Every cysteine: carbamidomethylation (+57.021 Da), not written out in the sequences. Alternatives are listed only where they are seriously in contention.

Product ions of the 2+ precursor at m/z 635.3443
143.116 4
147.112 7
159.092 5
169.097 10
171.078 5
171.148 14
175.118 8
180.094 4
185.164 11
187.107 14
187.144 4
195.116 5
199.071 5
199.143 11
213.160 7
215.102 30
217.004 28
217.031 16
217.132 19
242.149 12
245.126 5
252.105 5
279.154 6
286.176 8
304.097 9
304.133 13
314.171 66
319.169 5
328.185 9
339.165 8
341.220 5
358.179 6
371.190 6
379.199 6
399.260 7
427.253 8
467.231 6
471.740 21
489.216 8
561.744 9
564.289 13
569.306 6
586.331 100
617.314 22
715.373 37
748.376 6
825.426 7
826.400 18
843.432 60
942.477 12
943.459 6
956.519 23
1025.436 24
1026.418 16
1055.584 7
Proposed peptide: VDVIQEPGLSGR (confidence 99%)
Modified residues: none | Elemental formula: C54H92N16O19 | Calculated mass: 1268.6725 Da | Cleavages seen: 7 of 11 | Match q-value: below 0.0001
Peaks accounted for:
143.116 4 none
147.112 7 none
159.092 5 none
169.097 10 none
171.078 5 none
171.148 14 none
175.118 8 y1
180.094 4 none
185.164 11 internal VI-CO
187.107 14 a2
187.144 4 none
195.116 5 none
199.071 5 none
199.143 11 none
213.160 7 internal VI
215.102 30 b2
217.004 28 none
217.031 16 none
217.132 19 none
242.149 12 internal IQ
245.126 5 none
252.105 5 none
279.154 6 none
286.176 8 a3
304.097 9 none
304.133 13 none
314.171 66 b3
319.169 5 y3
328.185 9 internal DVI
339.165 8 none
341.220 5 internal VIQ
358.179 6 none
371.190 6 internal IQE
379.199 6 none
399.260 7 a4
427.253 8 b4
467.231 6 none
471.740 21 none
489.216 8 none
561.744 9 none
564.289 13 none
569.306 6 y6-NH3
586.331 100 y6
617.314 22 none
715.373 37 y7
748.376 6 none
825.426 7 y8-H2O
826.400 18 y8-NH3
843.432 60 y8
942.477 12 none
943.459 6 none
956.519 23 y9
1025.436 24 none
1026.418 16 none
1055.584 7 y10

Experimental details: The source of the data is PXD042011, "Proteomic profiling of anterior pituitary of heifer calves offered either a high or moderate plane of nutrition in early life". This sample is of Bos taurus origin. Sample conditions: material: anterior pituitary; time: 21 weeks of age. The proteins had been digested by trypsin. Setup: Q Exactive HF, HCD.